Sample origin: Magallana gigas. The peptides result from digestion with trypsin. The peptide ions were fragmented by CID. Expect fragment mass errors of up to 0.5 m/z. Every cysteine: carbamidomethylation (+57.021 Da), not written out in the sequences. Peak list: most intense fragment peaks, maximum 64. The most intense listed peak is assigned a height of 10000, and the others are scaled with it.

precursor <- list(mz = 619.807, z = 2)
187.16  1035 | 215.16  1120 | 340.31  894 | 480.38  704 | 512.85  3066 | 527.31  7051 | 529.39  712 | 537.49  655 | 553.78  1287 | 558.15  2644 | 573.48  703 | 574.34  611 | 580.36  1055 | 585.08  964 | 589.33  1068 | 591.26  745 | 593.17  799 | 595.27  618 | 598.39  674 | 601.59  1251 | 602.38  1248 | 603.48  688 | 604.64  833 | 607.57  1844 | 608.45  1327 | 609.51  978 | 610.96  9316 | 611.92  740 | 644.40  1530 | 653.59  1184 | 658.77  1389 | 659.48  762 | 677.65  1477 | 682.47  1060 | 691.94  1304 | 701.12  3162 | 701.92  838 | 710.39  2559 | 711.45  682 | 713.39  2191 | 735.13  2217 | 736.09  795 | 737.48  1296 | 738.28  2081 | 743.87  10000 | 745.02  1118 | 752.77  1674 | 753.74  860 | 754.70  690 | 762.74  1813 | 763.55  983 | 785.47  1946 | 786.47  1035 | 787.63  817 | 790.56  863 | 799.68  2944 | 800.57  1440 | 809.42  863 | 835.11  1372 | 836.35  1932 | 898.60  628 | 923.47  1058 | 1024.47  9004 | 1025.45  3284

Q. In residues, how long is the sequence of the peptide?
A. It contains 10 residues.

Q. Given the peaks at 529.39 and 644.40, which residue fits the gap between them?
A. Taking the difference yields 115.01, in agreement with aspartate (D), residue mass 115.03.

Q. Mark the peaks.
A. y3 +FWK 480.38 | y4 +D 595.27 | y5 +D 710.39 | y6 +V 809.42 | y7 +N 923.47 | y8 +T 1024.47 | y8^2 512.85 | b2 +TI 215.16 | b5 +TNV 529.39 | b6 +D 644.40 | a2 187.16 | precursor-18^2 610.96 | y5+i 711.45 | y8+i 1025.45

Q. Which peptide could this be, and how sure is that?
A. TITNVDDFWK
Confidence in the match: 99%

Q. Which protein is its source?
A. Polycystin-2 (CGI_10003936, K1PC79), residues 153 to 162 (other genes whose proteins hold it: 3).

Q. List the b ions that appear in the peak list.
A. b2, b5 and b6.

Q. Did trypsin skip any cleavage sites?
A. None present.

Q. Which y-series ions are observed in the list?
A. y3, y4, y5, y6, y7 and y8.